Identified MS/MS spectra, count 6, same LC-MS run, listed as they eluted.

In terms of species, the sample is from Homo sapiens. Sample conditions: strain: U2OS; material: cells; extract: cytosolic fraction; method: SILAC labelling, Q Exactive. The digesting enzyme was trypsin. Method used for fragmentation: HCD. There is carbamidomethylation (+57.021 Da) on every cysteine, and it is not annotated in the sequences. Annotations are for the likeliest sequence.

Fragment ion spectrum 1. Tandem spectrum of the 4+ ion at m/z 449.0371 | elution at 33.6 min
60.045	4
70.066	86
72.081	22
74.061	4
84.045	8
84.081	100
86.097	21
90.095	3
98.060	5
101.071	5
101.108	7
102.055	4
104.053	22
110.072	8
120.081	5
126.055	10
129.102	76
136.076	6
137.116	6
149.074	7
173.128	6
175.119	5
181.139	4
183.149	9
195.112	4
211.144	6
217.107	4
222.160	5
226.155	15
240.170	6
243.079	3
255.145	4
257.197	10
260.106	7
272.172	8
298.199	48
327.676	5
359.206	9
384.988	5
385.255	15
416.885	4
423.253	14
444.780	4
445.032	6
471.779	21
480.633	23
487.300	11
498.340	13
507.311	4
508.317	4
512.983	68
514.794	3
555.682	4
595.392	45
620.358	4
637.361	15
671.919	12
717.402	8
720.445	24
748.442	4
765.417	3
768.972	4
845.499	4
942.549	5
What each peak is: {"175.119": "y1", "272.172": "y2", "385.255": "y3", "498.340": "y4", "595.392": "y5", "298.199": "y5^2+", "671.919": "y12^2+", "720.445": "y13^2+", "480.633": "y13^3+", "768.972": "y14^2+", "512.983": "y14^3+", "384.988": "y14^4+", "555.682": "y15^3+", "257.197": "b2", "129.102": "b2^2+", "226.155": "b4^2+", "487.300": "b9^2+", "255.145": "y2-NH3", "240.170": "b2-NH3", "101.108": "a1", "444.780": "p-NH3^4+", "183.149": "int. PL-CO", "195.112": "int. PP", "211.144": "int. PL", "70.066": "imm. P", "74.061": "imm. T", "84.081": "imm. K-NH3", "86.097": "imm. L/I", "445.032": "p-NH3^4+ M+1"}
Assignment: KKPPPRPTAPKPLLPR (confidence 99%)

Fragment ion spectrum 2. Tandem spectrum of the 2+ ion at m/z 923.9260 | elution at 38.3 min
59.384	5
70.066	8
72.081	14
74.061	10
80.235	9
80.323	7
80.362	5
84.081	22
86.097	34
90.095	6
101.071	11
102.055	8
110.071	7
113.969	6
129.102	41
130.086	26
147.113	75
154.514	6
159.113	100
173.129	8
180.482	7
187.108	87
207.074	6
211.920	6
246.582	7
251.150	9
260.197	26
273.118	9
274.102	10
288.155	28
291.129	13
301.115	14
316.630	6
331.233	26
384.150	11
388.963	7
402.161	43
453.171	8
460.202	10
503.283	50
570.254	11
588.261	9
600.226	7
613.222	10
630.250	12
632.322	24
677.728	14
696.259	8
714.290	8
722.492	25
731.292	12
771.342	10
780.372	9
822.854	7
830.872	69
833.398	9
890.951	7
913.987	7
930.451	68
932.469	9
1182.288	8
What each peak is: {"147.113": "y1", "260.197": "y2", "331.233": "y3", "503.283": "y5", "632.322": "y6", "833.398": "y8", "930.451": "y9", "830.872": "y16^2+", "187.108": "b2", "288.155": "b3", "460.202": "b5", "588.261": "b6", "129.102": "y1-H2O", "130.086": "y1-NH3", "771.342": "y15-H2O^2+", "570.254": "b6-H2O", "159.113": "a2", "273.118": "int. GQS", "274.102": "int. TN[Deamidated]G", "301.115": "int. N[Deamidated]GQ", "402.161": "int. TN[Deamidated]GQ", "600.226": "int. PSNEGD", "70.066": "imm. P", "72.081": "imm. V", "74.061": "imm. T", "84.081": "imm. K-NH3", "86.097": "imm. L/I", "101.071": "imm. Q", "102.055": "imm. E"}
Assignment: SVTN[Deamidated]GQSNQPSNEGDAIK (confidence 98%)

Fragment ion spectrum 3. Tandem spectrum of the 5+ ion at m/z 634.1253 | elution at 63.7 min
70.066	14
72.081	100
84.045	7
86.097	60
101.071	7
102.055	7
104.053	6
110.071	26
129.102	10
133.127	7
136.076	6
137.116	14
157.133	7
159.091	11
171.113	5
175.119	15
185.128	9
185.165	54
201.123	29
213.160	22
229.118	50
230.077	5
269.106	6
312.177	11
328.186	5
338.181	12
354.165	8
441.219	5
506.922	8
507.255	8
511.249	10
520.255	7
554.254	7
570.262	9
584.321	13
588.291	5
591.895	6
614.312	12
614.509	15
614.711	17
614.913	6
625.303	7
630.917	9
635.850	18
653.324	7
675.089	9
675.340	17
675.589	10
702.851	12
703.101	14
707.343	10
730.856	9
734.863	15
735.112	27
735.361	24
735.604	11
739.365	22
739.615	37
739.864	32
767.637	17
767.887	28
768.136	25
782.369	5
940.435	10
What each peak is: {"175.119": "y1", "312.177": "y2", "441.219": "y3", "570.262": "y4", "354.165": "y5^2+", "506.922": "y11^3+", "614.312": "y23^5+", "213.160": "b2", "185.165": "a2", "72.081": "imm. V", "84.045": "imm. E-H2O", "86.097": "imm. L/I", "101.071": "imm. Q", "102.055": "imm. E", "110.071": "imm. H", "159.091": "imm. W", "507.255": "y11^3+ M+1", "614.509": "y23^5+ M+1", "614.711": "y23^5+ M+2", "614.913": "y23^5+ M+3"}
Assignment: VLEQHKLNKDQWEERIQVWHEEHR (confidence 90%)

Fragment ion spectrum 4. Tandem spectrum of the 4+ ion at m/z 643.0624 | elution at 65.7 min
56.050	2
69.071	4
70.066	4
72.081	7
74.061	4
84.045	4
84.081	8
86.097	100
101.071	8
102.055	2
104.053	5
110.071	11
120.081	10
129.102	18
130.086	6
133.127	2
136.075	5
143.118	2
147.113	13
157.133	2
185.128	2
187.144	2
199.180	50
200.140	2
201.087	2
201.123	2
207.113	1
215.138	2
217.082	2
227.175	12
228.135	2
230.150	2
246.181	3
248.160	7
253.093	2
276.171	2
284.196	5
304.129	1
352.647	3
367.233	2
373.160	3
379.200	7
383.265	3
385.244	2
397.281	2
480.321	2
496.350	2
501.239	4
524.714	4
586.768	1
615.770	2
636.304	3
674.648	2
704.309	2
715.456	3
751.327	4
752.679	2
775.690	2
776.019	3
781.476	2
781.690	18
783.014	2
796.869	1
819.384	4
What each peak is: {"147.113": "y1", "74.061": "y1^2+", "248.160": "y2", "379.200": "y3", "636.304": "y6", "751.327": "y7", "501.239": "y9^2+", "704.309": "y12^2+", "674.648": "y17^3+", "752.679": "y19^3+", "781.690": "y20^3+", "819.384": "y21^3+", "227.175": "b2", "129.102": "y1-H2O", "130.086": "y1-NH3", "230.150": "y2-H2O", "199.180": "a2", "201.123": "int. IS", "253.093": "int. DH", "276.171": "int. FK", "84.045": "imm. E-H2O", "84.081": "imm. K-NH3", "86.097": "imm. L/I", "101.071": "imm. Q", "102.055": "imm. E", "104.053": "imm. M", "110.071": "imm. H", "120.081": "imm. F", "136.075": "imm. Y"}
Assignment: IISSFKNKEDQYDHLDAADMTK (confidence 99%)

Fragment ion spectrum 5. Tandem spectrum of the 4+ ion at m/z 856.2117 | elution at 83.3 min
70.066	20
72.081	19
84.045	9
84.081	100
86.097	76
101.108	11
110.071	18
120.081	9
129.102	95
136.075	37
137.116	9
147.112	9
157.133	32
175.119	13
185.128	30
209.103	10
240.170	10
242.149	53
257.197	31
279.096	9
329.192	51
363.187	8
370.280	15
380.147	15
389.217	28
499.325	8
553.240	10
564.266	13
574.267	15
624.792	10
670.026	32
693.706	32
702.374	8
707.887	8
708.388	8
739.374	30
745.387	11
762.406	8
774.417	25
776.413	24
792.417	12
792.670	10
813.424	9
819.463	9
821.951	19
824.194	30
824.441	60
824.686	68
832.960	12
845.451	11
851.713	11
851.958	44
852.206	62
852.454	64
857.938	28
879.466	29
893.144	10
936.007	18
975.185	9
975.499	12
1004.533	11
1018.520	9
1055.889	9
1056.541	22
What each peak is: {"175.119": "y1", "821.951": "y14^2+", "879.466": "y15^2+", "936.007": "y16^2+", "1004.533": "y17^2+", "670.026": "y17^3+", "693.706": "y18^3+", "774.417": "y20^3+", "893.144": "y23^3+", "975.185": "y25^3+", "1055.889": "y27^3+", "257.197": "b2", "129.102": "b2^2+", "370.280": "b3", "499.325": "b4", "745.387": "b6", "707.887": "b12^2+", "776.413": "b13^2+", "832.960": "b14^2+", "240.170": "b2-NH3", "824.441": "b14-NH3^2+", "101.108": "a1", "851.713": "p-H2O^4+", "851.958": "p-NH3^4+", "157.133": "int. AI-CO", "185.128": "int. AI", "209.103": "int. AH", "242.149": "int. QL", "84.045": "imm. E-H2O", "84.081": "imm. K-NH3", "86.097": "imm. L/I", "110.071": "imm. H", "708.388": "b12^2+ M+1", "852.206": "p-NH3^4+ M+1", "852.454": "p-NH3^4+ M+2"}
Assignment: KKLEMDLKDLEAHIDSANKNRDEAIKQLR (confidence 90%)

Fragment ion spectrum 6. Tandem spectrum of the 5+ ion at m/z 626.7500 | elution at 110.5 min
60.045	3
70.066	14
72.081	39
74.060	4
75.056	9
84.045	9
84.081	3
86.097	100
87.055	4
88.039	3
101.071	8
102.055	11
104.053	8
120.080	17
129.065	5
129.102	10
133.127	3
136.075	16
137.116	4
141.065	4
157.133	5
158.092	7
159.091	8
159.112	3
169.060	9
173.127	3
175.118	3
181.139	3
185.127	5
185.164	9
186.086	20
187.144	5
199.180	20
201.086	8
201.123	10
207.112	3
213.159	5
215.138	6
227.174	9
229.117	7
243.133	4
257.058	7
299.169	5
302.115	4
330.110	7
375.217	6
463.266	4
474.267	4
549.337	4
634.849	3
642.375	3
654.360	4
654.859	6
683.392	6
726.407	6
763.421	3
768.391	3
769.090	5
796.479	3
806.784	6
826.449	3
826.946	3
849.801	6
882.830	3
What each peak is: {"175.118": "y1", "474.267": "y4", "375.217": "y6^2+", "634.849": "y10^2+", "726.407": "y18^3+", "769.090": "y19^3+", "806.784": "y20^3+", "849.801": "y21^3+", "882.830": "y22^3+", "186.086": "b2", "169.060": "b2-NH3", "158.092": "a2", "157.133": "int. AL-CO", "185.127": "int. AL", "185.164": "int. LV-CO", "201.123": "int. VE-CO", "213.159": "int. LV", "215.138": "int. EL-CO", "229.117": "int. VE", "243.133": "int. EL", "299.169": "int. NAL", "70.066": "imm. P", "72.081": "imm. V", "74.060": "imm. T", "84.045": "imm. E-H2O", "84.081": "imm. K-NH3", "86.097": "imm. L/I", "87.055": "imm. N", "88.039": "imm. D", "101.071": "imm. Q", "102.055": "imm. E", "120.080": "imm. F", "136.075": "imm. Y"}
Assignment: GQNALVELQTQRPIALELYKDFKELGR (confidence 90%)